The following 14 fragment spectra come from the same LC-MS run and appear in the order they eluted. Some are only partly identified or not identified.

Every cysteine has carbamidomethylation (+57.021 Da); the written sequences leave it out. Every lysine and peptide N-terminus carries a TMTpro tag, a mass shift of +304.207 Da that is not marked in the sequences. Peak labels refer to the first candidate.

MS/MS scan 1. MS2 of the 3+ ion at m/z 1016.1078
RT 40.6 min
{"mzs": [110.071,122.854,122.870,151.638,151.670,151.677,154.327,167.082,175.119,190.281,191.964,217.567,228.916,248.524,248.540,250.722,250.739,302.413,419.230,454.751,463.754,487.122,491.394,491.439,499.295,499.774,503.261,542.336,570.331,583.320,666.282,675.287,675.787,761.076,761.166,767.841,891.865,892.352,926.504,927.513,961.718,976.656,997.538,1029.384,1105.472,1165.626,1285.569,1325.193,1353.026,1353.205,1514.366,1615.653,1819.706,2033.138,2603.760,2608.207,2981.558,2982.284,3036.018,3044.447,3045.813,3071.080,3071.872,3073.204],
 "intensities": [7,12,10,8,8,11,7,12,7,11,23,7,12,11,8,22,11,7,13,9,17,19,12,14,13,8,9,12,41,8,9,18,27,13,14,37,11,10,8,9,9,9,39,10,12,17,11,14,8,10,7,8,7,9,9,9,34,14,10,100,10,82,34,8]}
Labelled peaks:
175.119	y_1 +R
1029.384	y_8
499.295	b_2 +GH
570.331	b_3 +A
926.504	b_7
463.754	b_7^2
997.538	b_8 +A
1165.626	b_10 +PA
583.320	b_10^2
1105.472	y_10-H3PO4
675.287	y_12-H3PO4^2
419.230	b_6-H2O^2
454.751	b_7-H2O^2
542.336	a_3
110.071	imm(H)
675.787	y_12-H3PO4^2 13C
927.513	b_7 13C
Shortlist: {"GHAPSTAAPAPS(+79.97)PAPM(+15.99)SSSVQS(+79.97)DEER at M+2": "50%", "GHAPSTAAPAPS(+79.97)PAPM(+15.99)SSS(+79.97)VQSDEER at M+2": "25%", "GHAPSTAAPAPS(+79.97)PAPM(+15.99)SS(+79.97)SVQSDEER at M+2": "5%", "GHAPSTAAPAPS(+79.97)PAPM(+15.99)S(+79.97)SSVQSDEER at M+2": "5%"}

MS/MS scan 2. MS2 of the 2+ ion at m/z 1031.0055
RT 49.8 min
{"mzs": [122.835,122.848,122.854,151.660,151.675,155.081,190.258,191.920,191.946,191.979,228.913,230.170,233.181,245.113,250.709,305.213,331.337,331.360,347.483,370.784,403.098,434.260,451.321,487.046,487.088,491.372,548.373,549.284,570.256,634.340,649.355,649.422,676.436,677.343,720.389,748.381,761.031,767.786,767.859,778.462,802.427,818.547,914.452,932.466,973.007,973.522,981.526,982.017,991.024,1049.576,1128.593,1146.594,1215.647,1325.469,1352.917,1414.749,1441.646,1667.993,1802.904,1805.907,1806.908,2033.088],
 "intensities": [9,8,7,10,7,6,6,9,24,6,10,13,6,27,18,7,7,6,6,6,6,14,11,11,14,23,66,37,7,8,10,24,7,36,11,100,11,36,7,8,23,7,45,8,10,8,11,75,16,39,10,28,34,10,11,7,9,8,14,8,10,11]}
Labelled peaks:
451.321	y_1 +K
548.373	y_2 +P
649.422	y_3 +T
778.462	y_4 +E
1049.576	y_7 +PSS
434.260	b_1 +E
549.284	b_2 +D
677.343	b_4 +GA
748.381	b_5 +A
1215.647	y_9-H3PO4
1414.749	y_12-H3PO4
914.452	b_7-H3PO4
720.389	a_5
982.017	p-H3PO4^2
305.213	tag ion
Shortlist: {"EDGAAPS(+79.97)PSSETPK": "90%"}
PTMs: phosphorylation on S7 | Mass error: +0.2 ppm | Residues whose order the peaks leave open: G3-A4, P6-S7, P8-S10

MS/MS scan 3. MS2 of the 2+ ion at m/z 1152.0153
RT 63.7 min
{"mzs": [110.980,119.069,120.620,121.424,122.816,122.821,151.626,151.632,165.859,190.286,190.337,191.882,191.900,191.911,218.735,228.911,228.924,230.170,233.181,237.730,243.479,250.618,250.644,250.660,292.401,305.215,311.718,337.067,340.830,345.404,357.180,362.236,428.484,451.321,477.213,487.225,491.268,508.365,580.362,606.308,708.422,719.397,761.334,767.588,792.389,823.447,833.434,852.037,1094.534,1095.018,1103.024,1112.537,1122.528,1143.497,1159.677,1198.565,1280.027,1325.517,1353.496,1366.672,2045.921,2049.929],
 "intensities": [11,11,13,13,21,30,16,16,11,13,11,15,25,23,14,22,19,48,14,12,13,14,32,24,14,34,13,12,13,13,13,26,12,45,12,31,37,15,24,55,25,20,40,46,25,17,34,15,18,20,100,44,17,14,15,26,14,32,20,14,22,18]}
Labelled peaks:
451.321	y_1 +K
580.362	y_2 +E
708.422	y_3 +Q
823.447	y_4 +D
362.236	b_1 +G
606.308	b_3 +ED
719.397	b_4 +L
833.434	b_5 +N
1198.565	b_8 +SYD
1122.528	y_7-H3PO4
1103.024	p-H3PO4^2
1143.497	p-NH3^2
305.215	tag ion
Shortlist: {"GEDLNSYDS(+79.97)DDQEK": "95%"}
PTMs: phosphorylation on S9 | Mass error: +1.1 ppm | Residues whose order the peaks leave open: E2-D3, S6-D8, S9-D10

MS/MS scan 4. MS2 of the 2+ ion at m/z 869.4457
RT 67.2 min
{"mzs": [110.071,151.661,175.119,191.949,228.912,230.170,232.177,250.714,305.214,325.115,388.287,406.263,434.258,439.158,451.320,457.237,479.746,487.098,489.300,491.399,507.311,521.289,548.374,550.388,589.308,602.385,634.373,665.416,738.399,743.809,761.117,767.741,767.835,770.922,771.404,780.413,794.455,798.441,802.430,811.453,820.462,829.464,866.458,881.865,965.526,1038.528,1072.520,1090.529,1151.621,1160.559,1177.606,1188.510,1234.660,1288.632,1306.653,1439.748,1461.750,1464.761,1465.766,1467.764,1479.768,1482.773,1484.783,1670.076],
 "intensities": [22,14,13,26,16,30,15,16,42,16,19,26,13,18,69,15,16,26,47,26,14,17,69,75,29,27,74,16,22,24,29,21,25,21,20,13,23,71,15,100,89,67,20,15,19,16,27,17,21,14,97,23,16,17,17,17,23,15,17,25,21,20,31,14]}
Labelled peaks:
451.320	y_1 +K
550.388	y_2 +V
665.416	y_3 +D
794.455	y_4 +E
1038.528	y_6 +ED
1151.621	y_7 +I
406.263	b_1 +T
1188.510	b_7
1234.660	y_8-H3PO4
489.300	b_2-H3PO4
602.385	b_3-H3PO4
1090.529	b_7-H3PO4
820.462	p-H3PO4^2
305.214	tag ion
Shortlist: {"TT(+79.97)IEDEDVK": "99%"}
PTMs: phosphorylation on T2 | Mass error: +2.2 ppm | Residues whose order the peaks leave open: E4-D5

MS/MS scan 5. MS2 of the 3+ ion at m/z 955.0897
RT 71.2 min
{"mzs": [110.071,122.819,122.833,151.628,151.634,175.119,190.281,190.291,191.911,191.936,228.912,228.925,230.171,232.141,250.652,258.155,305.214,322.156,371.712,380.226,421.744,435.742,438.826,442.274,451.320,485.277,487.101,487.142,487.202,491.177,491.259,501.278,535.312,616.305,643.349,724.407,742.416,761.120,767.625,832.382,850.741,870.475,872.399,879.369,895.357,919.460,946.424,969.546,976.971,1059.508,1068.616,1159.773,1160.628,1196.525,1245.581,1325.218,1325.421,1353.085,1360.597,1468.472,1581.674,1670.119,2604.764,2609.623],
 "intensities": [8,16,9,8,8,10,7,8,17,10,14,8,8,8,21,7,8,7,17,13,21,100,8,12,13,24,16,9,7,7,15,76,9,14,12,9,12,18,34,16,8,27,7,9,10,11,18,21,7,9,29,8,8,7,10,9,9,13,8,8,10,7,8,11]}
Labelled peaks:
175.119	y_1 +R
232.141	y_2 +G
501.278	y_5 +PTA
616.305	y_6 +D
832.382	y_8 +TD
946.424	y_9 +N
1059.508	y_10 +L
1245.581	y_12 +GE
1360.597	y_13 +N(+0.98)
442.274	b_1 +H
643.349	b_4 +GGS
742.416	b_5 +V
371.712	b_5^2
870.475	b_6 +Q
435.742	b_6^2
969.546	b_7 +V
485.277	b_7^2
1068.616	b_8 +V
724.407	b_5-H2O
110.071	imm(H)
305.214	tag ion
Shortlist: {"HGGSVQVVS(+79.97)S(+79.97)TN(+0.98)GELNTDDPTAGR": "85%", "something unlisted": "15%"}
PTMs: phosphorylation on S9, phosphorylation on S10 and deamidation on N12 | Mass error: +2.7 ppm | Residues whose order the peaks leave open: G2-S4, S9-T11, G13-E14, T17-D18, P20-A22

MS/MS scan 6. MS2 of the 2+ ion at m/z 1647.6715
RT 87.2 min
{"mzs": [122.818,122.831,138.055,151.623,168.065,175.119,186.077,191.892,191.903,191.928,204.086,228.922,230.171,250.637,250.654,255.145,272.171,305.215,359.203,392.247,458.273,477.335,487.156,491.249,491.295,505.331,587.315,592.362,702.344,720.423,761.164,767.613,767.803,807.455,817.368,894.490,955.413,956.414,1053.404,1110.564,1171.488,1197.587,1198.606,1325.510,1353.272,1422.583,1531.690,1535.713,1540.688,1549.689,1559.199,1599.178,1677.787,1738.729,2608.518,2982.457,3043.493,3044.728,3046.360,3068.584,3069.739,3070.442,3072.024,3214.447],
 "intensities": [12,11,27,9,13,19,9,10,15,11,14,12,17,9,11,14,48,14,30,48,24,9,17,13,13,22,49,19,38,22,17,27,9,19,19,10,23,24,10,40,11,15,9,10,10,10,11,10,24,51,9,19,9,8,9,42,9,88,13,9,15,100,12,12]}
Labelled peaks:
175.119	y_1 +R
272.171	y_2 +P
359.203	y_3 +S
458.273	y_4 +V
587.315	y_5 +E
702.344	y_6 +D
817.368	y_7 +D
392.247	b_1 +S
505.331	b_2 +I
592.362	b_3 +S
720.423	b_4 +Q
807.455	b_5 +S
894.490	b_6 +S
1110.564	b_8 +TD
1197.587	b_9 +S
255.145	y_2-NH3
1053.404	y_9-H3PO4
477.335	a_2
305.215	tag ion
Shortlist: {"SISQSSTDSYSSAASYTDS(+79.97)S(+79.97)DDEVSPR at M+1": "30%", "SISQSSTDSYS(+79.97)SAASYTDSS(+79.97)DDEVSPR at M+1": "10%", "SISQSSTDSYSS(+79.97)AASYTDSS(+79.97)DDEVSPR at M+1": "10%", "SISQSSTDSYS(+79.97)S(+79.97)AASYTDSSDDEVSPR at M+1": "5%", "something unlisted": "45%"}

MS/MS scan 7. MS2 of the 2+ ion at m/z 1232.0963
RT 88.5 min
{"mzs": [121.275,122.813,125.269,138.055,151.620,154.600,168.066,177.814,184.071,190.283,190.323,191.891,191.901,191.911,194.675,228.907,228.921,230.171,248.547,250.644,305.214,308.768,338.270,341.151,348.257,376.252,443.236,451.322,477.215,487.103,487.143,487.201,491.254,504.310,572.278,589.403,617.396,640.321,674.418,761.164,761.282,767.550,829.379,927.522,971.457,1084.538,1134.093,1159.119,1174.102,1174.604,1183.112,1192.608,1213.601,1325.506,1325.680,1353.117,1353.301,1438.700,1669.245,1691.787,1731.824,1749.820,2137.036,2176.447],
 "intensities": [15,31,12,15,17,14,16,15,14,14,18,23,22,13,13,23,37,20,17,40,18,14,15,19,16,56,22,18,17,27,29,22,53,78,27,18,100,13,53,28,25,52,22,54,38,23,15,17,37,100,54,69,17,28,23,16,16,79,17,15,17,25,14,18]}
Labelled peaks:
443.236	y_5
572.278	y_6 +E
829.379	y_9 +GAE
971.457	y_11 +AA
1084.538	y_12 +L
1438.700	y_15 +PEQ
376.252	b_1 +A
504.310	b_2 +Q
617.396	b_3 +L
674.418	b_4 +G
1691.787	y_18-H3PO4
927.522	b_7-H3PO4
348.257	a_1
589.403	a_3
1183.112	p-H3PO4^2
305.214	tag ion
Shortlist: {"AQLGPSS(+79.97)PEQLAAGAEEGGGPR": "65%", "AQLGPS(+79.97)SPEQLAAGAEEGGGPR": "25%"}

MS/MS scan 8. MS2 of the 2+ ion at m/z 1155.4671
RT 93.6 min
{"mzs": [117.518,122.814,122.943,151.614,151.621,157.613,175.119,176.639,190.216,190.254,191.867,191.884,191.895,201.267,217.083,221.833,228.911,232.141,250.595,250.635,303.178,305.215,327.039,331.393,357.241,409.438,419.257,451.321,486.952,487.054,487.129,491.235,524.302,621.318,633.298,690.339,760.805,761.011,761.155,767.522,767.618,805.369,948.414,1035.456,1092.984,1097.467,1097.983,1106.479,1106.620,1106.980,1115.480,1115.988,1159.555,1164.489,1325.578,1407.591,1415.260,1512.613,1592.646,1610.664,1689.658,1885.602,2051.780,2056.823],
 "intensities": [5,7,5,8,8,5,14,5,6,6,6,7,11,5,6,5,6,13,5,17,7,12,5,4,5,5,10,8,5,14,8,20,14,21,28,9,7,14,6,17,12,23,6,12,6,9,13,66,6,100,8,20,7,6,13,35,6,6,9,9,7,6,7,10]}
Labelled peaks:
175.119	y_1 +R
232.141	y_2 +G
633.298	y_7
948.414	y_9 +WE
1035.456	y_10 +S
1164.489	y_11 +E
1407.591	y_13 +GW
419.257	b_1 +N
1592.646	y_15-NH3
690.339	b_4-H3PO4
805.369	b_5-H3PO4
1106.479	p-H3PO4^2
305.215	tag ion
1106.980	p-H3PO4^2 13C
Shortlist: {"NS(+79.97)N(+0.98)SDGWESWEGASGEGR": "85%", "something unlisted": "15%"}
PTMs: phosphorylation on S2 and deamidation on N3 | Mass error: +0.1 ppm | Residues whose order the peaks leave open: S2-D5, G6-W7, W10-E11, G12-E16

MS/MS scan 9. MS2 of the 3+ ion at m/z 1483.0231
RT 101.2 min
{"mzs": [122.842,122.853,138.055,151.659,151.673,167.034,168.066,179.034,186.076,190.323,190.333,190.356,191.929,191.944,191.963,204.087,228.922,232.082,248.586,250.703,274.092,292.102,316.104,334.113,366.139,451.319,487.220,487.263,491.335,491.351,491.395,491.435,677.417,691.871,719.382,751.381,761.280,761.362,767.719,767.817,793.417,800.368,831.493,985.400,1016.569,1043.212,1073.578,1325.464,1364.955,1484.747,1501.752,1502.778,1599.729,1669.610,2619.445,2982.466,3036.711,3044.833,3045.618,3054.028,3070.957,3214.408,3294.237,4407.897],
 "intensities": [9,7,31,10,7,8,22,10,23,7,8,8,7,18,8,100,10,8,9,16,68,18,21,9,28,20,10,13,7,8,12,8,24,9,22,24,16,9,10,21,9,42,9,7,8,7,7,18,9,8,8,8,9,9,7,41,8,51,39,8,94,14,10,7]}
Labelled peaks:
451.319	y_1 +K
677.417	y_3 +PE
1599.729	y_11
800.368	y_11^2
831.493	b_5
1016.569	b_7 +GQ
1073.578	b_8 +G
1484.747	b_13
1501.752	y_11-H3PO4
751.381	y_11-H3PO4^2
Shortlist: {"IVEGQGQGADAGPSADEVNNNTCSAVPPEGLM(+15.99)DS(+79.97)PEK at M+2": "40%", "IVEGQGQGADAGPSADEVN(+0.98)NNTCSAVPPEGLM(+15.99)DS(+79.97)PEK at M+1": "5%", "IVEGQGQGADAGPSADEVNNN(+0.98)TCSAVPPEGLM(+15.99)DS(+79.97)PEK at M+1": "5%", "IVEGQGQGADAGPSADEVNN(+0.98)NTCSAVPPEGLM(+15.99)DS(+79.97)PEK at M+1": "5%", "something unlisted": "45%"}

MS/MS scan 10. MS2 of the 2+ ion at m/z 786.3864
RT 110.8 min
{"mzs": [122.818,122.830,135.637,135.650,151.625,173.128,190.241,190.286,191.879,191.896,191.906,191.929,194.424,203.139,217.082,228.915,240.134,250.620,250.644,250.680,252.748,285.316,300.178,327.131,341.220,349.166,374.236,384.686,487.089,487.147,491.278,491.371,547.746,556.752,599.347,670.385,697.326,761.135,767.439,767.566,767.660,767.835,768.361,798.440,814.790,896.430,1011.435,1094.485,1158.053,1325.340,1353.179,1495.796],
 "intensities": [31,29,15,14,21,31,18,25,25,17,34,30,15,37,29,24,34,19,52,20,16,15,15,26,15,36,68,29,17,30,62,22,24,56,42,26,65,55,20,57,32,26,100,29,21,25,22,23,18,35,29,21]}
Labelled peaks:
203.139	y_2 +LA
697.326	b_3 +S(+79.97)PQ
768.361	b_4 +A
896.430	b_5 +Q
1011.435	b_6 +D
599.347	b_3-H3PO4
670.385	b_4-H3PO4
798.440	b_5-H3PO4
1094.485	b_7-H2O
Shortlist: {"S(+79.97)PQAQDTLGSLA": "90%"}
PTMs: phosphorylation on S1 | Mass error: +1.1 ppm | Residues whose order the peaks leave open: S1-Q3, T7-S10, L11-A12

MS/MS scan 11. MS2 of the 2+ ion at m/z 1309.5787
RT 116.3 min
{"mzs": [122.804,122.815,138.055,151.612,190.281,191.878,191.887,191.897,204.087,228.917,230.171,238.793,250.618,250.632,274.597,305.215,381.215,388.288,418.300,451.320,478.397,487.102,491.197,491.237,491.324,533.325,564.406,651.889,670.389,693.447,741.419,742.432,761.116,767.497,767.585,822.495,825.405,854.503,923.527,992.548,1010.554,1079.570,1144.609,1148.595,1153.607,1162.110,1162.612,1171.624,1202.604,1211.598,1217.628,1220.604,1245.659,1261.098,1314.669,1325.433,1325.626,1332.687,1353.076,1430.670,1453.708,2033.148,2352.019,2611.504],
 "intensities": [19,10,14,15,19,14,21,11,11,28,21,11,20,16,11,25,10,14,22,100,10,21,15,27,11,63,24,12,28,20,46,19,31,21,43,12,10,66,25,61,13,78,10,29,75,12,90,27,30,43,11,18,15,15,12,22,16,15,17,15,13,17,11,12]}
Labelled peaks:
451.320	y_1 +K
564.406	y_2 +I
693.447	y_3 +E
822.495	y_4 +E
1079.570	y_6 +PC
1430.670	y_9 +PSS(+79.97)
418.300	b_1 +L
533.325	b_2 +D
670.389	b_3 +H
741.419	b_4 +A
854.503	b_5 +L
1148.595	y_7-H3PO4
1332.687	y_9-H3PO4
923.527	b_6-H3PO4
305.215	tag ion
Shortlist: {"LDHALS(+79.97)S(+79.97)PSS(+79.97)PCEEIK": "85%", "LDHALSS(+79.97)PS(+79.97)S(+79.97)PCEEIK": "10%"}
PTMs: phosphorylation on S6, phosphorylation on S7 and phosphorylation on S10 | Mass error: -0.2 ppm | Residues whose order the peaks leave open: P8-S10, P11-C12

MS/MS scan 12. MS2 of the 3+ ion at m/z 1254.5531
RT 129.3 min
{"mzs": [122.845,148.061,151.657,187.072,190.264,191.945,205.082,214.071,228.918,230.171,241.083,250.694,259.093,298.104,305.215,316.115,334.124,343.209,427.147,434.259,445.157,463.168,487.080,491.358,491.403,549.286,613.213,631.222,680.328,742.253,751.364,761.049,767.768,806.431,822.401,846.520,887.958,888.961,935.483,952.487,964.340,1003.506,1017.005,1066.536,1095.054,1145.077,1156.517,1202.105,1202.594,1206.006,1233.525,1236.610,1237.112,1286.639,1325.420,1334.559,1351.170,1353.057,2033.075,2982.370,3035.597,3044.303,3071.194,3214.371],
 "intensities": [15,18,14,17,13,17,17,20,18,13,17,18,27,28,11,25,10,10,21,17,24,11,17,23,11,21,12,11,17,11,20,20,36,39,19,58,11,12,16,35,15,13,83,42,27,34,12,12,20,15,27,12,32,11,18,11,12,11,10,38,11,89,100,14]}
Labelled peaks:
148.061	y_1 +E
334.124	y_3 +GE
463.168	y_4 +E
964.340	y_9
434.259	b_1 +E
549.286	b_2 +D
680.328	b_3 +M
751.364	b_4 +A
822.401	b_5 +A
935.483	b_6 +L
806.431	b_9^2 +EKD
887.958	b_10^2 +Y
952.487	b_11^2 +E
1017.005	b_12^2 +E
1066.536	b_13^2 +V
1095.054	b_14^2 +G
1202.105	b_16^2 +VD
259.093	y_2-H2O
316.115	y_3-H2O
445.157	y_4-H2O
1236.610	b_17-H3PO4^2
305.215	tag ion
1237.112	b_17-H3PO4^2 13C
Shortlist: {"EDMAALEKDYEEVGVDS(+79.97)VEGEGEEEGEE": "98%"}
PTMs: phosphorylation on S17 | Mass error: +4.4 ppm | Residues whose order the peaks leave open: E7-D9, V15-D16, S17-E19, G20-E24, G26-E27

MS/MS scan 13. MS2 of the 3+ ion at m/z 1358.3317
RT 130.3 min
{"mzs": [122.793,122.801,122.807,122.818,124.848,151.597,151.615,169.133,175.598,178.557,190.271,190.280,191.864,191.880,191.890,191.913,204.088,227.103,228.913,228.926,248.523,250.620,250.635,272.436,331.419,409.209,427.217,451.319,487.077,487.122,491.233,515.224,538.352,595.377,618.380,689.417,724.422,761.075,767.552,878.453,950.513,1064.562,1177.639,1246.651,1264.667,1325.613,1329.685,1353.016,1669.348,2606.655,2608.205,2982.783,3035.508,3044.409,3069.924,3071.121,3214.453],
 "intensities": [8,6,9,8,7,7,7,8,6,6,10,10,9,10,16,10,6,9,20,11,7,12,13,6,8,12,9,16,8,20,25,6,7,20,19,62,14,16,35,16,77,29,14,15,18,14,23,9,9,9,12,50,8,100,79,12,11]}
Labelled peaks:
451.319	y_1 +K
538.352	y_2 +S
595.377	y_3 +G
724.422	y_4 +E
950.513	y_6 +PE
1064.562	y_7 +N
1177.639	y_8 +L
1264.667	y_9 +S
618.380	b_3 +AEL
689.417	b_4 +A
1246.651	b_9
1329.685	b_10-H3PO4
427.217	internal-PVET
Shortlist: {"AELAPETTET(+79.97)PVETPETVQATDLSLNPEEGSK at M+1": "50%", "AELAPETTETPVET(+79.97)PETVQATDLSLNPEEGSK at M+1": "20%", "AELAPETTET(+79.97)PVETPETVQ(+0.98)ATDLSLNPEEGSK": "15%", "something unlisted": "15%"}

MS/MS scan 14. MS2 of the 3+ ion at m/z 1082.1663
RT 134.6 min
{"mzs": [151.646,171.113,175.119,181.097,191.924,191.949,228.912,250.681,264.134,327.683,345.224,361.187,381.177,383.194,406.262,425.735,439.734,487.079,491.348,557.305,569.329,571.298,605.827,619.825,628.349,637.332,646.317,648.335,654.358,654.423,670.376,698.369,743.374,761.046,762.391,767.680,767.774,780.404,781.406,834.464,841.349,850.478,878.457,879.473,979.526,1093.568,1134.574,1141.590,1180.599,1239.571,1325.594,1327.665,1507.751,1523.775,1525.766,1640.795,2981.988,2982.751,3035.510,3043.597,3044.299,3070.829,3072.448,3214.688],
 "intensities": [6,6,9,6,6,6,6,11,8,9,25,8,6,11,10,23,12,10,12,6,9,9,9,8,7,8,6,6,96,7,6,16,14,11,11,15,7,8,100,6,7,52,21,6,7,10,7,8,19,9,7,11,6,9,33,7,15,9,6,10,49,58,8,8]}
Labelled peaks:
175.119	y_1 +R
345.224	y_3 +AV
557.305	y_5 +PD
654.358	y_6 +P
327.683	y_6^2
850.478	y_8 +PV
406.262	b_1 +T
569.329	b_2 +Y
698.369	b_3 +E
637.332	y_6-NH3
1507.751	y_14-NH3
781.406	b_4-H3PO4
878.457	b_5-H3PO4
1239.571	b_8-H3PO4
670.376	a_3
171.113	internal-GL
381.177	internal-PPDA
383.194	internal-PGLD
Shortlist: {"TYET(+79.97)PPPS(+79.97)PGLDPTFSNQPVPPDAVR at M+1": "85%", "something unlisted": "15%"}
PTMs: phosphorylation on T4 and phosphorylation on S8 | Residues whose order the peaks leave open: T4-Q18, P19-V20, P22-D23, A24-V25

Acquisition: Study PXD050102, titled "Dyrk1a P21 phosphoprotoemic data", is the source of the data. This sample is of Mus musculus origin. Conditions of this sample: material: whole brain; time: postnatal day 21; extract: phosphopeptide immunoaffinity enrichment. Protein cleavage by trypsin. The spectra come from Orbitrap Fusion, and fragmentation was by HCD.